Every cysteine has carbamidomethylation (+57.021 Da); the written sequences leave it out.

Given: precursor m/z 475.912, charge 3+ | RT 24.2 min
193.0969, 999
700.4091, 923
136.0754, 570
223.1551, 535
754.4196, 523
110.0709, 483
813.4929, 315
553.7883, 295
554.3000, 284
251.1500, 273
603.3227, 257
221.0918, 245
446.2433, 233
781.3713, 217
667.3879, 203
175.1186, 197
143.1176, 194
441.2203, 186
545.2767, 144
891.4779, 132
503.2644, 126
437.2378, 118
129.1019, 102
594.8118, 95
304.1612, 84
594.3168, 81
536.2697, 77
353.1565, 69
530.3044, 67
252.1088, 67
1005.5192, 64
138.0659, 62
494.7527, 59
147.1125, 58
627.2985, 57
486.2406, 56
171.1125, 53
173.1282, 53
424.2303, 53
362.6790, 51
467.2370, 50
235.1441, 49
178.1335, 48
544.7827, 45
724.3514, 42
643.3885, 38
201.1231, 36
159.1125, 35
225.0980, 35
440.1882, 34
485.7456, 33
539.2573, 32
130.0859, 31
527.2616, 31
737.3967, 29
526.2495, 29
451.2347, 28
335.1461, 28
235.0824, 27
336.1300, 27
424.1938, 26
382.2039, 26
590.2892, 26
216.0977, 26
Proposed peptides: {"GYVTNHSILHER": 0.99}
Mods: none
Explained intensity: 70%
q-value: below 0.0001
Precursor neutral mass: 1424.714 Da
Marked peaks: 110.07 (imm. H); 136.08 (imm. Y); 173.13 (int(VT-28)); 175.12 (y1); 193.10 (a2); 201.12 (int(VT)); 216.10 (int(TN)); 221.09 (b2); 223.16 (int(LH-28)); 225.10 (int(HS)); 251.15 (int(LH)); 252.11 (int(NH)); 304.16 (y2); 335.15 (int(TNH-18)); 353.16 (int(TNH)); 424.19 (y3-17); 437.24 (y7-18^2+); 440.19 (int(TNHS)); 441.22 (y3); 446.24 (y7^2+); 494.75 (y8-17^2+); 503.26 (y8^2+); 544.78 (y9-18^2+); 545.28 (y9-17^2+); 553.79 (y9^2+); 554.30 (y4); 594.32 (y10-18^2+); 594.81 (y10-17^2+); 603.32 (y10^2+); 667.39 (y5); 737.40 (y6-17); 754.42 (y6); 891.48 (y7); 1005.52 (y8)
Probably co-isolated: GIGPTYTDK [z=2] - 147.11 (y1); 171.11 (b2); 526.25 (y4); 627.30 (y5); 724.35 (y6); 781.37 (y7)

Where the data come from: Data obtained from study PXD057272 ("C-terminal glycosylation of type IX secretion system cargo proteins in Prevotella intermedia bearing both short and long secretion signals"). The analysed material came from Prevotella intermedia ATCC 25611 = DSM 20706. Recorded for this sample: strain: ATCC 25611; medium: brain-heart infusion and tryptic soy broth with hemin, vitamin K and cysteine; time: 24 h growth. The protein sample was treated with trypsin for digestion. Instrument of acquisition: Orbitrap Fusion Lumos.